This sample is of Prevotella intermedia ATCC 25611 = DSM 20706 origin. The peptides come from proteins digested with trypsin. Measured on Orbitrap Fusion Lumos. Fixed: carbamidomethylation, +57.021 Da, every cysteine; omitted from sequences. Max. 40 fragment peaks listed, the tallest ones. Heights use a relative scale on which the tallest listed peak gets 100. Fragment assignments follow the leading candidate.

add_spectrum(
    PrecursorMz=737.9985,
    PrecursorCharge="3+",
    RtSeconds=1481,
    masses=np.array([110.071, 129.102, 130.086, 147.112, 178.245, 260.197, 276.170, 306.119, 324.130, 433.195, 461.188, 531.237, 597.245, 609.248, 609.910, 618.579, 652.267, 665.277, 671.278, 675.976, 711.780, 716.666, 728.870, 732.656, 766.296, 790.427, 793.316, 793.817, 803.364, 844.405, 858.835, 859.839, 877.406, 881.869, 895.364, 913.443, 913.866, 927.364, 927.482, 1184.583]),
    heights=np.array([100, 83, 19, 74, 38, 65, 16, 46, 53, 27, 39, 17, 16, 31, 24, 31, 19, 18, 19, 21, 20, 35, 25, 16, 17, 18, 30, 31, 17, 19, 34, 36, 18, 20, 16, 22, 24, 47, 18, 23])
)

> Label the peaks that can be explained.
110.07 is immonium H, 129.10 is y(1)-H2O, 147.11 is y(1), 260.20 is y(2), 324.13 is b(3), 927.36 is b(15)++, 306.12 is b(3)-H2O, 461.19 is b(4), 716.67 is parent-CH4SO+++, 858.84 is b(14)++, 793.82 is b(13)++ isotope, 793.32 is b(13)++, 433.20 is a(4), 675.98 is y(16)+++, 711.78 is b(12)++, 130.09 is y(1)-NH3, 790.43 is y(6), 927.48 is y(7), 531.24 is internal YMHV

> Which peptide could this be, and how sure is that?
GEHHFSQSM[Oxidation]NNHYMHVIK
Reliability: 0.99